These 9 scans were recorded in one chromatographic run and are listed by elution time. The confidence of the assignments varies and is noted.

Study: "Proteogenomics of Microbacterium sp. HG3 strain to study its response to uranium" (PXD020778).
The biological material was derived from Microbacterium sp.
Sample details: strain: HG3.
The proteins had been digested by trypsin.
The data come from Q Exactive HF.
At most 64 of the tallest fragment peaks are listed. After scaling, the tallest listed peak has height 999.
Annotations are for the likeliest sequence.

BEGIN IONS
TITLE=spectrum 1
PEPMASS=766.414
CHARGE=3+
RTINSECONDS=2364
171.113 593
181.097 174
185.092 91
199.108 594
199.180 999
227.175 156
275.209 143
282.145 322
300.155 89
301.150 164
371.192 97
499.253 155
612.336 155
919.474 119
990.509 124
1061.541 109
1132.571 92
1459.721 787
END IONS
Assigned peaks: 171.113 int. PT-CO; 181.097 int. PT-H2O; 199.108 int. PT; 199.180 a2+; 227.175 b2+; 275.209 y2+; 282.145 int. PTT-H2O; 300.155 int. PTT; 301.150 int. TAQ; 371.192 int. PTTA; 499.253 int. PTTAQ; 612.336 int. PTTAQL; 919.474 y7+; 990.509 y8+; 1061.541 y9+; 1132.571 y10+; 1459.721 y13+
Peptide matches:
  ILPTTAQLPTEAAAEEEKEKK	0.90
Bond coverage: 7 of 20; Precursor neutral mass: 2296.220 Da; Residues the ladder does not order: P3-L8, P9-E11, E15-E19

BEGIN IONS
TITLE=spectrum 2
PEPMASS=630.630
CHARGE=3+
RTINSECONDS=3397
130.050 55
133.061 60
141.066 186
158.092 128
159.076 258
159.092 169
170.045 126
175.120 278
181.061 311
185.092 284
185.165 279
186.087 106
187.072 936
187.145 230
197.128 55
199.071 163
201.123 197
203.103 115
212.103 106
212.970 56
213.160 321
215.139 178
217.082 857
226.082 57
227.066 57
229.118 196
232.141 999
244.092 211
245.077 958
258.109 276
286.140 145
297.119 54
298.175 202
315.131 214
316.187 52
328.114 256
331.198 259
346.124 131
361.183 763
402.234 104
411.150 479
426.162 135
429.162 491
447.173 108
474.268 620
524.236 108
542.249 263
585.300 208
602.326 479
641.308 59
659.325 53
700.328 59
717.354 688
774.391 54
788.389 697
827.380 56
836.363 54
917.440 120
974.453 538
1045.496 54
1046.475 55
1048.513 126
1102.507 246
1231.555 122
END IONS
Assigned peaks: 158.092 y1-NH3+; 159.076 int. EG-CO; 175.120 y1+; 185.092 int. TT-H2O; 185.165 int. IV-CO; 186.087 int. GAG; 187.072 int. EG; 187.145 int. TI-CO; 197.128 int. TI-H2O; 201.123 int. VE-CO; 203.103 int. TT; 213.160 int. IV; 215.139 int. TI; 217.082 a2+; 227.066 b2-H2O+; 229.118 int. VE; 232.141 y2+; 244.092 int. DQ; 245.077 b2+; 258.109 int. EGA; 286.140 int. VEG; 298.175 int. TTI-H2O; 315.131 int. ADQ; 316.187 int. TTI; 328.114 b3-H2O+; 346.124 b3+; 361.183 y3+; 429.162 b4-H2O+; 447.173 b4+; 474.268 y4+; 542.249 b5-H2O+; 585.300 y5-NH3+; 602.326 y5+; 659.325 b6+; 700.328 y6-NH3+; 717.354 y6+; 788.389 y7+; 827.380 b8-H2O+; 917.440 y8+; 974.453 y9+; 1045.496 y10+; 1231.555 y12+
Peptide matches:
  DETTIVEGAGEADQIEGR	0.99
Bond coverage: 14 of 17; Precursor neutral mass: 1888.868 Da; Residues the ladder does not order: D1-E2, I5-V6, E7-G8

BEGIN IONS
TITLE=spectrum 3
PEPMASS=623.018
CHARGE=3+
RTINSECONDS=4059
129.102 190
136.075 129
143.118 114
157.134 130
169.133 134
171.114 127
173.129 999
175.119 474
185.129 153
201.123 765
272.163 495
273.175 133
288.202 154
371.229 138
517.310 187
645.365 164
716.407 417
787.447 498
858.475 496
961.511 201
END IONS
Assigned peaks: 143.118 int. VA-CO; 157.134 int. LA-CO; 171.114 int. VA; 173.129 a2+; 175.119 y1+; 185.129 int. LA; 201.123 b2+; 272.163 b3+; 371.229 b4+; 517.310 y4+; 645.365 y5+; 716.407 y6+; 787.447 y7+; 858.475 y8+
Peptide matches:
  TVAVVGSGPAGLAAAQQLTR	0.90
Bond coverage: 9 of 19; Precursor neutral mass: 1866.032 Da; Residues the ladder does not order: T1-V2, V5-L12, Q17-T19

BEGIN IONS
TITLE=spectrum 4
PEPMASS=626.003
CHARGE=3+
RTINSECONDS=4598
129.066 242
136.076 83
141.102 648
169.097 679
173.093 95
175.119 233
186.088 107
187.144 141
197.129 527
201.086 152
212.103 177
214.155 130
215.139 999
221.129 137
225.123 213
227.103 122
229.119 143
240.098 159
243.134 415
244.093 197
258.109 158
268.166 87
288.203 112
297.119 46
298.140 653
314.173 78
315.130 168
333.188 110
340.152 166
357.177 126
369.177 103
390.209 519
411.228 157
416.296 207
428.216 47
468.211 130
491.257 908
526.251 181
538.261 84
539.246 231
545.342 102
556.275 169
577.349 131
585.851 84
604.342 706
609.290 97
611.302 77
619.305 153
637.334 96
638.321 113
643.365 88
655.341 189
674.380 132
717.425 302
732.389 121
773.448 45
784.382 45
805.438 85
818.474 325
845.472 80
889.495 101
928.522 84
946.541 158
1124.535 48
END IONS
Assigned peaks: 175.119 y1+; 214.155 a3+; 577.349 b6+; 619.305 y5+; 732.389 y6+; 805.438 b8+; 845.472 y7+
Peptide matches:
  VAAHVVPMPEILSEVER	0.90
Bond coverage: 6 of 16; Precursor neutral mass: 1874.987 Da; Residues the ladder does not order: V1-V6, P7-M8, P9-E10, S13-E16

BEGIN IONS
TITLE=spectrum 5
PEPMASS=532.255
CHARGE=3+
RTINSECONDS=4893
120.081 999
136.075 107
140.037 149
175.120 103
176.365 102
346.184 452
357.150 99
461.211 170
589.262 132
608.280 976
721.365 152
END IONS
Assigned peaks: 120.081 immonium F; 175.120 y1+; 346.184 y3+; 461.211 y4+; 589.262 b5+; 608.280 y5+; 721.365 y6+
Peptide matches:
  M[Oxidation]LQEAVDALFDNGR	0.90
Bond coverage: 6 of 13; Precursor neutral mass: 1593.743 Da; Residues the ladder does not order: M1-A5, V6-A8, N12-G13

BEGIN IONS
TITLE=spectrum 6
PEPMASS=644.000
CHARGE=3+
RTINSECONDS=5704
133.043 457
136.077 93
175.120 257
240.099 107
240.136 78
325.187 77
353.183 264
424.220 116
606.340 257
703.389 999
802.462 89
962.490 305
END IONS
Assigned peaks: 133.043 immonium C(cam); 175.120 y1+; 240.099 b2-H2O+; 353.183 b3-H2O+; 424.220 b4-H2O+; 606.340 y6+; 703.389 y7+; 802.462 y8+; 962.490 y9+
Peptide matches:
  EQLAQLDGIC[Carbamidomethyl]VPGGFGIR	0.90
Bond coverage: 5 of 17; Precursor neutral mass: 1928.978 Da; Residues the ladder does not order: E1-I9, G13-I17

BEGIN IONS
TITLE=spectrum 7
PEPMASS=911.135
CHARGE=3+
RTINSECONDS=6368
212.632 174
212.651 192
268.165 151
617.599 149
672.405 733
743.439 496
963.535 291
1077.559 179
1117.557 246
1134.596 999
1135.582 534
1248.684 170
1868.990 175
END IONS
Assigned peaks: 268.165 int. PLG; 672.405 y6+; 743.439 y7+; 963.535 y9+; 1077.559 y10+; 1117.557 y11-NH3+; 1134.596 y11+
Peptide matches:
  VNEPLGVADDDVFLLGNGYAPTVTVR	0.60
  another sequence or form	0.40
Precursor neutral mass: 2730.383 Da

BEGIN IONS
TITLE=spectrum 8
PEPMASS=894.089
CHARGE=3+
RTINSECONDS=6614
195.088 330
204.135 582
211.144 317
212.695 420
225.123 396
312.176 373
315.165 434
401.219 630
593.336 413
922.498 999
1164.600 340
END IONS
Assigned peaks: 195.088 int. GH; 204.135 y2+; 225.123 b2+; 315.165 y3-H2O+; 593.336 y5+; 922.498 y8+; 1164.600 y12+
Peptide matches:
  [Gln->pyro-Glu]-QLGFSDDQFGHISTGGGASLEFLEGK	0.60
  another sequence or form	0.40
Precursor neutral mass: 2679.245 Da

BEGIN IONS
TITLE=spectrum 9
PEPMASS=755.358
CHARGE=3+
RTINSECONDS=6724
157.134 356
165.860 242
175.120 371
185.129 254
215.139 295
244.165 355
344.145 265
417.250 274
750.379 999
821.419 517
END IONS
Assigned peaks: 157.134 a2+; 175.120 y1+; 185.129 b2+; 344.145 int. IDD; 417.250 y3+; 750.379 y6+; 821.419 y7+
Peptide matches:
  IADEIDDILDDNTAAFDELR	0.90
Bond coverage: 5 of 19; Precursor neutral mass: 2263.052 Da; Residues the ladder does not order: I1-A2, D3-T13, A15-D17, E18-L19